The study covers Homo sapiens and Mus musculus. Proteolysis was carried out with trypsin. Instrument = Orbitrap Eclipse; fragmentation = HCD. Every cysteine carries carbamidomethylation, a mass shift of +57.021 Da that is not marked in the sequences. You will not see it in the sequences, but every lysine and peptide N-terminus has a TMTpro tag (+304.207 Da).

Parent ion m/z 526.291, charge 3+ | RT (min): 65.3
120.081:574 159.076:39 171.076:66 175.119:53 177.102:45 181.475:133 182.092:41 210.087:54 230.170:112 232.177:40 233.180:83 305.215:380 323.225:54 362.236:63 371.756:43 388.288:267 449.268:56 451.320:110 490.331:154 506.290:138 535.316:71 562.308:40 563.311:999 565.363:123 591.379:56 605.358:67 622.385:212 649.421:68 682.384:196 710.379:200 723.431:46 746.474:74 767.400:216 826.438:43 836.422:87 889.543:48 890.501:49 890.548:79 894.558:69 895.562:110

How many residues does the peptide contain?
Length: 11 residues.

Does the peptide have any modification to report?
The answer is no.

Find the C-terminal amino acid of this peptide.
Asparagine [N].

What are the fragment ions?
{"y2": 565.363, "y3": 622.385, "y4": 723.431, "b1": 362.236, "b2": 449.268, "b3": 506.290, "b4": 563.311, "b5": 710.379, "b6": 767.400, "y3-NH3": 605.358, "b7-H2O": 836.422, "a4": 535.316, "a5": 682.384, "internal TG": 159.076, "internal GK": 490.331, "internal TGK": 591.379, "imm F": 120.081, "tag ion": 305.215}

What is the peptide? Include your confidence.
GSGGFGSTGKN
Chance of being right: 99%
Competing matches: none found

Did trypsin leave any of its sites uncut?
1 (after K10).

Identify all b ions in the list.
b1, b2, b3, b4, b5 and b6.

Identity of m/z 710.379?
It is b5 at m/z 710.379: the first 5 residues (GSGGF), charge 1+.